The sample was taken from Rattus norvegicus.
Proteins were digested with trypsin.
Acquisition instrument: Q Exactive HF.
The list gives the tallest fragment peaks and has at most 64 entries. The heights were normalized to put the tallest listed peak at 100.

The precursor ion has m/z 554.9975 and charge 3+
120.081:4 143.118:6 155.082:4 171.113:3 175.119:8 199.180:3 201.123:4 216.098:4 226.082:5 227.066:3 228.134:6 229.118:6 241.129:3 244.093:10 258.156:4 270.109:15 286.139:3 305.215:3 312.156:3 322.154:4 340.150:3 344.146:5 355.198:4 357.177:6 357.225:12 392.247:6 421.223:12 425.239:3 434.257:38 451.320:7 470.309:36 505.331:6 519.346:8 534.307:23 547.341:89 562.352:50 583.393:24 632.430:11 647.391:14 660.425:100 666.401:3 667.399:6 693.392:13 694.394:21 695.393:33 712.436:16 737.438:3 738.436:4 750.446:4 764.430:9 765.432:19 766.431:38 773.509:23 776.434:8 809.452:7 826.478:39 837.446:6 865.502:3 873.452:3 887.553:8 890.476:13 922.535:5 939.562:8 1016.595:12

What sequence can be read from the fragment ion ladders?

Precursor m/z = 554.9975, charge = 3+, neutral mass = 1661.971 Da.

y ladder as read from the C-terminus, with water plus a proton (19.018) as the base:
y1 175.119: +156.101 = R
y2 322.154: +147.035 = M(+15.99)
y3 421.223: +99.069 = V
y4 534.307: +113.084 = L/I
y5 647.391: +113.084 = L/I
y6 776.434: +129.043 = E
y7 890.476: +114.042 = N
Spacing between the final y ion and MH+: 772.50 = an open gap

Beginning at a proton (1.007), read the b ions from the N-terminus:
b1 434.257: +433.250 = E with the terminal +304.21
b2 547.341: +113.084 = L/I
b3 660.425: +113.084 = L/I
b4 773.509: +113.084 = L/I
b5 887.553: +114.044 = N
b6 1016.595: +129.042 = E

The match is [TMTpro]-ELIINEILVM[Oxidation]R (calculated mass 1661.971 Da). These steps cannot tell L from I.

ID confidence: confident, 99%
Assigned peaks:
mz,ion
660.425,b3
547.341,b2
826.478,y7-64
434.257,b1
470.309,y4-64
583.393,y5-64
773.509,b4
534.307,y4
712.436,y6-64
647.391,y5
890.476,y7
1016.595,b6
357.225,y3-64
421.223,y3
632.430,a3
244.093,NE internal
175.119,y1
519.346,a2
939.562,y8-64
776.434,y6
887.553,b5
357.177,INE internal
228.134,IN internal
226.082,NE-18 internal
322.154,y2
258.156,y2-64
216.098,NE-28 internal
305.215,cleaved tag
873.452,y7-17